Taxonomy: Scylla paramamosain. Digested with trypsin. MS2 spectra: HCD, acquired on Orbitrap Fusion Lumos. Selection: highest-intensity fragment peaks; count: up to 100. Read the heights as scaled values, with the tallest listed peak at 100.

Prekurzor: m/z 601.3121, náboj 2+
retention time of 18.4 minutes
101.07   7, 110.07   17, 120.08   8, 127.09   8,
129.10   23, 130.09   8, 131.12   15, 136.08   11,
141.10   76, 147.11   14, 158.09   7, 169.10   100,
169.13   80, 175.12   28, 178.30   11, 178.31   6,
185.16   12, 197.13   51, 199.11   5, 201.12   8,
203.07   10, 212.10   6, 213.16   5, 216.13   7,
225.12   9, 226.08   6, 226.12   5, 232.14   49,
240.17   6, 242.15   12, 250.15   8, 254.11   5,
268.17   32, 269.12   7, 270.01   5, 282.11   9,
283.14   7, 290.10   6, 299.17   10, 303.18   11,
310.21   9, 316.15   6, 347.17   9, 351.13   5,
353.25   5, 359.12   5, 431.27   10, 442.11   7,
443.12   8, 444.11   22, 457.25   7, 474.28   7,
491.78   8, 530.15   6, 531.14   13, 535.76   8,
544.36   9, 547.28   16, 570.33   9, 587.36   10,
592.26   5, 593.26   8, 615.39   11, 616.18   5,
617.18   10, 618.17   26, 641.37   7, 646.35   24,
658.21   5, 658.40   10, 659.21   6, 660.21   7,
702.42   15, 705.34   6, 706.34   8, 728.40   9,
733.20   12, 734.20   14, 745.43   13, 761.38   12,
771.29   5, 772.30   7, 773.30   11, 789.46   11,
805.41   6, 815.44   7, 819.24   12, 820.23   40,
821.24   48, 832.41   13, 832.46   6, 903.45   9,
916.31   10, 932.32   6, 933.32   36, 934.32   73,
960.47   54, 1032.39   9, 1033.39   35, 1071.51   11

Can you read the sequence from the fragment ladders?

Precursor m/z = 601.3121, charge = 2+, neutral mass = 1200.610 Da.

y series, C-terminal residue first, counted from water plus a proton (19.018):
y1 175.12: +156.10 = R
y2 232.14: +57.02 = G
y3 347.17: +115.03 = maybe D
y5 547.28: +200.11 = perhaps L/I + S, or T + V (order unknown)
y6 646.35: +99.07 = V
y7 761.38: +115.03 = D
y8 832.41: +71.03 = A
y9 903.45: +71.04 = A
y10 960.47: +57.02 = G
Beyond the last y ion, up to the whole peptide (MH+): 241.15 = perhaps L/I + Q (order unknown)

b series, N-terminal end first, starting from the mass of a proton (1.007):
b2 242.15: +241.14 = perhaps L/I + Q (order unknown)
b3 299.17: +57.02 = G

That gives [241.14 Da]GAADV[200.11 Da][115.03 Da]GR; these steps do not settle the rest.

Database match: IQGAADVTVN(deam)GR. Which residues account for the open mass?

241.14 Da is IQ, whose residues add up to 241.143.
200.11 Da is TV, whose residues add up to 200.116.
115.03 Da is N(deam), whose residues add up to 115.027.
Its calculated mass is 1200.610 Da, and the precursor gives 1200.610.

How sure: 99%
Fragment matches:
- 175.12: y1
- 232.14: y2
- 347.17: y3
- 547.28: y5
- 646.35: y6
- 761.38: y7
- 832.41: y8
- 903.45: y9
- 960.47: y10
- 242.15: b2
- 299.17: b3
- 158.09: y1-17
- 1071.51: y11-17
- 535.76: y11-18^2+
- 225.12: b2-17
- 101.07: imm Q